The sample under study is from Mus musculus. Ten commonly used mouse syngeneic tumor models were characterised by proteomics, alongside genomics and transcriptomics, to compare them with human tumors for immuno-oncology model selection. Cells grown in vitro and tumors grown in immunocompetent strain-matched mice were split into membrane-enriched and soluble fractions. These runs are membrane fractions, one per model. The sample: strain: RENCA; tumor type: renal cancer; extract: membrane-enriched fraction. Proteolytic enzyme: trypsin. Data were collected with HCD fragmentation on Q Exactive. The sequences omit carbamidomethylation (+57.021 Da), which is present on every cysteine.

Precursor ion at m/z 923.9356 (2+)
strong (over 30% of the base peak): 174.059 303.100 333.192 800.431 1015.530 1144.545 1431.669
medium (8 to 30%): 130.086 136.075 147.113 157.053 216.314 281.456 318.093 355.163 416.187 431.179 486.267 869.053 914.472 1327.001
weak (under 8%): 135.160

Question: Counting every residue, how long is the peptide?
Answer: It contains 15 residues.

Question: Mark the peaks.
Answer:
mz,ion
147.113,y1
333.192,y2
800.431,y6
914.472,y7
1015.530,y8
1431.669,y12
174.059,b1
303.100,b2
416.187,b3
130.086,y1-NH3
318.093,SDD internal
355.163,PEQ internal
431.179,ISDD internal

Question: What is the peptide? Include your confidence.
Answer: (+42.01)-MEISDDVTNPEQLWK (confidence 99%)

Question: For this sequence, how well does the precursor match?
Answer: The error is +6.0 ppm relative to the theoretical m/z of 923.9300.

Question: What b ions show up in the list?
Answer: b1, b2 and b3.